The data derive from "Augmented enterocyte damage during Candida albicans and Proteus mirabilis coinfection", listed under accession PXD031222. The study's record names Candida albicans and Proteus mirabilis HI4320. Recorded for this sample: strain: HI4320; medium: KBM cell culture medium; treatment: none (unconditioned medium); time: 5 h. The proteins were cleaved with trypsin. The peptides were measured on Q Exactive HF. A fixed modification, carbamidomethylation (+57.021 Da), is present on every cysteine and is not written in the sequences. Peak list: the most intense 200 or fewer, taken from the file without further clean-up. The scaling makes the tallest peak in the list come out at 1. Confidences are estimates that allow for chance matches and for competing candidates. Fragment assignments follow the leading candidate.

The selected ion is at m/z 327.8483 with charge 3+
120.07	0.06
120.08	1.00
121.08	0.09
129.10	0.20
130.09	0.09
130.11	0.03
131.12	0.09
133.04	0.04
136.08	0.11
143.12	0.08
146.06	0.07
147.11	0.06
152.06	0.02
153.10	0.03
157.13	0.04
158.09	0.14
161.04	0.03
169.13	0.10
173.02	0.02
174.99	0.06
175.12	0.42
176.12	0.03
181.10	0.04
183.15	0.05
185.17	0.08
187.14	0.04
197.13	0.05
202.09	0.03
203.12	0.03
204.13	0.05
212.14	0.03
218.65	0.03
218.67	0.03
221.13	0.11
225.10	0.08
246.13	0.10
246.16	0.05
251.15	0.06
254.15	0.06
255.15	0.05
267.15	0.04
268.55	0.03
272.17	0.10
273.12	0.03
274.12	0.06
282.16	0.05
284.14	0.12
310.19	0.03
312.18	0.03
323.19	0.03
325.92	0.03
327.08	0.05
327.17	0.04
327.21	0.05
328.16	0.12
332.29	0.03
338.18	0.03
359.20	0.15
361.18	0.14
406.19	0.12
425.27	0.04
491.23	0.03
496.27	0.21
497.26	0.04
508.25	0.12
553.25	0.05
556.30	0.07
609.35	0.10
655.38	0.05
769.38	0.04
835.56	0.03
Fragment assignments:
- 175.12: y1 +R
- 272.17: y2 +P
- 359.20: y3 +S
- 496.27: y4 +H
- 609.35: y5 +L
- 769.38: y6 +C
- 158.09: y1-NH3
- 255.15: y2-NH3
- 185.17: a2
- 338.18: internal LHS
- 133.04: immonium C(cam)
- 176.12: y1 iso1
- 497.26: y4 iso1
Shortlist:
1. VLCLHSPR (high)
Calculated mass: 980.5226 Da; Precursor error: +0.5 ppm; Protein match: Selenocysteine-specific elongation factor (selB, B4F0R9); Species: Proteus mirabilis; Order taken from the database: V1-L2